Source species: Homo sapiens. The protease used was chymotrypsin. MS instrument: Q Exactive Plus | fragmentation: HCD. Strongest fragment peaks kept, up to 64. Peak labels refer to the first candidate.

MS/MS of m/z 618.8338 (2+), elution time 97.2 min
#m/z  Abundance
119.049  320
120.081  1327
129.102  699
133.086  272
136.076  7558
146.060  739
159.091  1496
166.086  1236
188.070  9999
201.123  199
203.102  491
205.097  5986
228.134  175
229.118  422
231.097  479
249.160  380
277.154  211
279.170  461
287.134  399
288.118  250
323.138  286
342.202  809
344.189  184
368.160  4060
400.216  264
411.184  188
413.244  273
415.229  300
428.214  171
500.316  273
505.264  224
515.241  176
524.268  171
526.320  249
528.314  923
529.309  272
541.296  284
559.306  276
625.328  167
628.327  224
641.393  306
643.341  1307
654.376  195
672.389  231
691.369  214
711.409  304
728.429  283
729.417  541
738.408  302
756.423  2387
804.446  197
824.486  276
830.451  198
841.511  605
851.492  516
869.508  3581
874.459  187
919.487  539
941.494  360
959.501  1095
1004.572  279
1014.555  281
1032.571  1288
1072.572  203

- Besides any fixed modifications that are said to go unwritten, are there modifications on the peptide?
  Nope.

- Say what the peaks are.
    205.097 y1+ +W
  368.160 y2+ +Y
  344.189 b3+ +KSQ
  415.229 b4+ +A
  528.314 b5+ +I
  643.341 b6+ +D
  756.423 b7+ +L
  869.508 b8+ +L
  1032.571 b9+ +Y
  625.328 b6-H2O+
  738.408 b7-H2O+
  851.492 b8-H2O+
  1014.555 b9-H2O+
  500.316 a5+
  728.429 a7+
  841.511 a8+
  1004.572 a9+
  201.123 internal-ID-CO
  229.118 internal-ID
  249.160 internal-LY-CO
  277.154 internal-LY
  287.134 internal-SQA
  342.202 internal-IDL
  400.216 internal-SQAI
  428.214 internal-QAID
  505.264 internal-DLLY
  136.076 immonium Y
  159.091 immonium W

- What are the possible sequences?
  KSQAIDLLYW
P(correct): 99%